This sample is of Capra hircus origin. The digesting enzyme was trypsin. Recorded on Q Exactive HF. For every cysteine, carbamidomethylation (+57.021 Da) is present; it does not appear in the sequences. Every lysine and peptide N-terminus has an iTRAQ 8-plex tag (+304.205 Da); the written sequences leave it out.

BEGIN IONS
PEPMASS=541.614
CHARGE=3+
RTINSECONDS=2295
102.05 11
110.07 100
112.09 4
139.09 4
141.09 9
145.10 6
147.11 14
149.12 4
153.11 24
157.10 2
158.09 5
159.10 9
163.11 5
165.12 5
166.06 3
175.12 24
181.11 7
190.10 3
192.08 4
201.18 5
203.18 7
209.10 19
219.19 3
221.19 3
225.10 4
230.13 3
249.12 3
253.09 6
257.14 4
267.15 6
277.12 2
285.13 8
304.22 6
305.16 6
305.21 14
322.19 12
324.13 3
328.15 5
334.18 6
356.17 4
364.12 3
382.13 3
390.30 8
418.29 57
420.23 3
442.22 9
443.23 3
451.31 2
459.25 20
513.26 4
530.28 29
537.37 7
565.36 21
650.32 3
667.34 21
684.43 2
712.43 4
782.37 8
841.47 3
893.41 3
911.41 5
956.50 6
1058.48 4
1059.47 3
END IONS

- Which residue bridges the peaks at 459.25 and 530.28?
  The gap comes to 71.03. The residue that fits is alanine (A), residue mass 71.04.

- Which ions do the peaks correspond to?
  175.12 y_1 +R | 322.19 y_2 +F | 459.25 y_3 +H | 230.13 y_3(2+) | 530.28 y_4 +A | 667.34 y_5 +H | 334.18 y_5(2+) | 782.37 y_6 +D | 911.41 y_7 +E | 1058.48 y_8 +F | 418.29 b_1 +I | 565.36 b_2 +F | 712.43 b_3 +F | 841.47 b_4 +E | 956.50 b_5 +D | 158.09 y_1-NH3 | 305.16 y_2-NH3 | 442.22 y_3-NH3 | 513.26 y_4-NH3 | 650.32 y_5-NH3 | 893.41 y_7-H2O | 390.30 a_1 | 537.37 a_2 | 684.43 a_3 | 181.11 int(HA-CO) | 209.10 int(HA) | 225.10 int(DH-CO) | 249.12 int(FE-CO) | 253.09 int(DH) | 257.14 int(HF-CO) | 277.12 int(FE) | 285.13 int(HF) | 324.13 int(DHA) | 356.17 int(AHF) | 364.12 int(EDH-H2O) | 382.13 int(EDH) | 102.05 imm E | 110.07 imm H | 112.09 imm R-NH3

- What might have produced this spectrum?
  IFFEDHAHFR
Confidence: near certain

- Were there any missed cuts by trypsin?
  Missed sites: 0.

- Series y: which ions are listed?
  y1, y2, y3, y4, y5, y6, y7 and y8.

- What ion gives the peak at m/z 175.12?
  That peak, m/z 175.12, is y_1: the last residue (R), charge 1+.

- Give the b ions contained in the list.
  b1, b2, b3, b4 and b5.